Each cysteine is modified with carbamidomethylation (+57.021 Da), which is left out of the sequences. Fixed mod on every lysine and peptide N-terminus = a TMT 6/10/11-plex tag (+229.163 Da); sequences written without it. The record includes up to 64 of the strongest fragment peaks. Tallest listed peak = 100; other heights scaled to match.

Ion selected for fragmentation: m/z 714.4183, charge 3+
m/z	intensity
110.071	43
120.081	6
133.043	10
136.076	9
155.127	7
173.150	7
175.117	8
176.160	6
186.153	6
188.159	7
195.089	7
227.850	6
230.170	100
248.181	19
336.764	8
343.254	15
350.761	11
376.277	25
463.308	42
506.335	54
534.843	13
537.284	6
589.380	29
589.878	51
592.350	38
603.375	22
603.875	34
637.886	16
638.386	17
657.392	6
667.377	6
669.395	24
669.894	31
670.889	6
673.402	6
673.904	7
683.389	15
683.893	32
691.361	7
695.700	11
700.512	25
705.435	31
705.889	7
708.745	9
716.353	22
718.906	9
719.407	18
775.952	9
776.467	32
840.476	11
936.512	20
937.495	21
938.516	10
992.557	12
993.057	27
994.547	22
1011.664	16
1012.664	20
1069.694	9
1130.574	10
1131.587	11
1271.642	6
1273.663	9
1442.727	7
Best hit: LKPVDGHCALESK
Certainty: 99%
Modifications: only the fixed ones
Calculated monoisotopic mass: 2140.2283 Da
Error: +2.2 ppm
Intensity explained: 50%
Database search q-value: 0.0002
Observed mass: 2140.233 Da
Order taken from the database: P3-D5
Fragment ions:
110.071	43	immonium H
120.081	6	unknown
133.043	10	immonium C(cam)
136.076	9	unknown
155.127	7	unknown
173.150	7	unknown
175.117	8	unknown
176.160	6	unknown
186.153	6	unknown
188.159	7	unknown
195.089	7	unknown
227.850	6	unknown
230.170	100	tag ion
248.181	19	unknown
336.764	8	unknown
343.254	15	b1+
350.761	11	b2++
376.277	25	y1+
463.308	42	y2+
506.335	54	b5++
534.843	13	b6++
537.284	6	y7++
589.380	29	unknown
589.878	51	unknown
592.350	38	y3+
603.375	22	b7++
603.875	34	unknown
637.886	16	unknown
638.386	17	unknown
657.392	6	unknown
667.377	6	unknown
669.395	24	unknown
669.894	31	unknown
670.889	6	unknown
673.402	6	unknown
673.904	7	unknown
683.389	15	b8++
683.893	32	unknown
691.361	7	unknown
695.700	11	unknown
700.512	25	b2+
705.435	31	y4+
705.889	7	unknown
708.745	9	parent-NH3+++
716.353	22	unknown
718.906	9	b9++
719.407	18	unknown
775.952	9	unknown
776.467	32	y5+
840.476	11	unknown
936.512	20	y6+
937.495	21	unknown
938.516	10	unknown
992.557	12	unknown
993.057	27	unknown
994.547	22	unknown
1011.664	16	b5+
1012.664	20	b5+ 13C
1069.694	9	unknown
1130.574	10	y8+
1131.587	11	y8+ 13C
1271.642	6	unknown
1273.663	9	unknown
1442.727	7	unknown

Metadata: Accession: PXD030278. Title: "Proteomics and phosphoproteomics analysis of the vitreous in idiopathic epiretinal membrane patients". Species sampled: Homo sapiens. Sample details: material: vitreous humor. Digestion protease: trypsin. Data were collected with HCD fragmentation on Orbitrap Exploris 480.